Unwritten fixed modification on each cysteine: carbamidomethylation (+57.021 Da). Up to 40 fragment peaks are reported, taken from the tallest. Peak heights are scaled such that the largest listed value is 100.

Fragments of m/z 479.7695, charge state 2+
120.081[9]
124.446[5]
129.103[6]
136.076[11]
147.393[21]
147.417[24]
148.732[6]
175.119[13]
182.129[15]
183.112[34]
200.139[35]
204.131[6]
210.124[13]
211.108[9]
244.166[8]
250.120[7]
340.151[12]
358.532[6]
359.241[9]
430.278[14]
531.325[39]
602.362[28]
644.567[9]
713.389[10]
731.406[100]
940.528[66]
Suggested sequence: QVEATALAR (almost certain, 99%)
Modifications: none
Explained intensity: 55%
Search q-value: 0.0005
Residues whose order the peaks leave open: Q1-V2
Peak assignments:
120.081[9] ?
124.446[5] ?
129.103[6] ?
136.076[11] ?
147.393[21] ?
147.417[24] ?
148.732[6] ?
175.119[13] y_1
182.129[15] ?
183.112[34] ?
200.139[35] a_2
204.131[6] ?
210.124[13] b_2-H2O
211.108[9] b_2-NH3
244.166[8] ?
250.120[7] ?
340.151[12] b_3-NH3
358.532[6] ?
359.241[9] y_3
430.278[14] y_4
531.325[39] y_5
602.362[28] y_6
644.567[9] ?
713.389[10] b_7
731.406[100] y_7
940.528[66] ?

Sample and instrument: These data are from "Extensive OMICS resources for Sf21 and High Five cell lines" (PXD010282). Species listed for the study: Spodoptera frugiperda and Trichoplusia ni. The sample: strain: High Five; material: cells; extract: tryptic peptides, high pH reversed-phase prefractionated; method: MaxQuant Andromeda peak list, HCD FTMS. The proteins had been digested by trypsin. Processing: isotope clusters collapsed and converted to charge 1; other peaks left as measured.